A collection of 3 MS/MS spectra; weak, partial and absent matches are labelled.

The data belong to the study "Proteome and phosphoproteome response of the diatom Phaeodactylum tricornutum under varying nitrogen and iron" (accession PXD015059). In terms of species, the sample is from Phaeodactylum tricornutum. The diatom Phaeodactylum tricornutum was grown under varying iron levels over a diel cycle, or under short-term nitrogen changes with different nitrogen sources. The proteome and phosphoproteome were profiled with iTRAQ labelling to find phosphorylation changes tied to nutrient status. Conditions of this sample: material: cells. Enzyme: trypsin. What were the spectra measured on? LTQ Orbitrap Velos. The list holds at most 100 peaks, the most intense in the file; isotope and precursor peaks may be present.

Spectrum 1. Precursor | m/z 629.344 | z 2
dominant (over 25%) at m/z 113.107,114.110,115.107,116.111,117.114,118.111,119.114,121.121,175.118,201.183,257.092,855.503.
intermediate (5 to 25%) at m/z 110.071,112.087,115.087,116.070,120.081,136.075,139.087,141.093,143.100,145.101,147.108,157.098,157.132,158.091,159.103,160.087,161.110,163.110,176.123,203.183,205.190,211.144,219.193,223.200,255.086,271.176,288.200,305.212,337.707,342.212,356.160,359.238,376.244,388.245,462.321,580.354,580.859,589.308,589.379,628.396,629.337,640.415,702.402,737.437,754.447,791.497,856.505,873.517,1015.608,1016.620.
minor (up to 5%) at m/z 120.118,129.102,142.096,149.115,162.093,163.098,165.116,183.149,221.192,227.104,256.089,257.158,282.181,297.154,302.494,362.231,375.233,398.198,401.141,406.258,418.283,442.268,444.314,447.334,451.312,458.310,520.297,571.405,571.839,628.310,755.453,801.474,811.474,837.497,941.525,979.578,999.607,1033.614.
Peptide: [iTRAQ8plex]-TNS[Phospho]LVAIR [0.90]
Monoisotopic mass: 1256.6797 Da | Protein match: Sulfotransferase domain-containing protein (PHATRDRAFT_35525, B7FZN5) | Protein positions: 143-150
Matched peaks: 175.118 -> y1, 288.200 -> y2, 359.238 -> y3, 458.310 -> y4, 406.258 -> b1, 520.297 -> b2, 158.091 -> y1-NH3, 271.176 -> y2-NH3, 342.212 -> y3-NH3, 640.415 -> y6-H3PO4, 754.447 -> y7-H3PO4, 702.402 -> b4-H3PO4, 801.474 -> b5-H3PO4, 580.354 -> prec-H3PO4²⁺, 112.087 -> Imm-R-NH3, 305.212 -> cleaved tag, 113.107 -> tag reporter, 114.110 -> tag reporter, 115.107 -> tag reporter, 116.111 -> tag reporter, 117.114 -> tag reporter, 118.111 -> tag reporter, 119.114 -> tag reporter, 120.118 -> tag reporter, 121.121 -> tag reporter, 176.123 -> y1 13C, 580.859 -> prec-H3PO4²⁺ 13C, 755.453 -> y7-H3PO4 13C

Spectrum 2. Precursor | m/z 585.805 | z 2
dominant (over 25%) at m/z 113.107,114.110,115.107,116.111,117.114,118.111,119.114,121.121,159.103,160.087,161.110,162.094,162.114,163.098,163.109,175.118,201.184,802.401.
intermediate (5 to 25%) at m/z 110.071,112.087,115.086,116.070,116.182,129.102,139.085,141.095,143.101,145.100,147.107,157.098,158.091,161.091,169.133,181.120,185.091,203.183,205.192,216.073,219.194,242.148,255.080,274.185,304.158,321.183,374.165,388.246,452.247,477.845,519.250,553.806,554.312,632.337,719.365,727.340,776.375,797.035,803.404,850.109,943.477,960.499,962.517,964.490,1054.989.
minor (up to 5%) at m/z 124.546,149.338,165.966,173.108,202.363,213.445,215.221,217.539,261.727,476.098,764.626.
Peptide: [iTRAQ8plex]-M[Oxidation]SIQSER [0.85]
Monoisotopic mass: 1169.6017 Da | Protein match: Vesicle-trafficking protein SEC22b (SybE, B7FR63) | Protein positions: 52-58
Matched peaks: 175.118 -> y1, 304.158 -> y2, 519.250 -> y4, 632.337 -> y5, 719.365 -> y6, 452.247 -> b1, 158.091 -> y1-NH3, 374.165 -> y3-NH3, 553.806 -> prec-CH4SO²⁺, 112.087 -> Imm-R-NH3, 113.107 -> tag reporter, 114.110 -> tag reporter, 115.107 -> tag reporter, 116.111 -> tag reporter, 117.114 -> tag reporter, 118.111 -> tag reporter, 119.114 -> tag reporter, 121.121 -> tag reporter, 554.312 -> prec-CH4SO²⁺ 13C

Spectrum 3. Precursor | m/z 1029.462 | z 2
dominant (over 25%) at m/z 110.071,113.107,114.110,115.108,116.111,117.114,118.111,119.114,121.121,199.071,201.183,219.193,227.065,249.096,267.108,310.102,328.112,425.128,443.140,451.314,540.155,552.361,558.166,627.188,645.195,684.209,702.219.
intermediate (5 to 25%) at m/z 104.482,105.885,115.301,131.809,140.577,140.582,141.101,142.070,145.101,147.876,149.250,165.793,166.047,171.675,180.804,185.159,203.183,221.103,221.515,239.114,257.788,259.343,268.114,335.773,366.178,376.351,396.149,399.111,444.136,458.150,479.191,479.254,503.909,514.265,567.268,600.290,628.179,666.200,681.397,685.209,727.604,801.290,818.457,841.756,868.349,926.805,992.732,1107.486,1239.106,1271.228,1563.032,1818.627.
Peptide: [Acetyl]-S[Phospho]DTDDSGVLVEHETK[iTRAQ8plex] [0.80] / [Acetyl]-SDT[Phospho]DDSGVLVEHETK[iTRAQ8plex] [0.15]
The site of the modification is ambiguous.
Protein match: GB1/RHD3-type G domain-containing protein (PTTT1_LOCUS41176, A0A8J9SD26) | Protein positions: 2-16
Matched peaks (best match): 451.314 -> y1, 552.361 -> y2, 681.397 -> y3, 818.457 -> y4, 227.065 -> b2-H3PO4, 328.112 -> b3-H3PO4, 443.140 -> b4-H3PO4, 558.166 -> b5-H3PO4, 645.195 -> b6-H3PO4, 702.219 -> b7-H3PO4, 801.290 -> b8-H3PO4, 366.178 -> internal-VEH, 396.149 -> internal-EHE, 110.071 -> Imm-H, 113.107 -> tag reporter, 114.110 -> tag reporter, 115.108 -> tag reporter, 116.111 -> tag reporter, 117.114 -> tag reporter, 118.111 -> tag reporter, 119.114 -> tag reporter, 121.121 -> tag reporter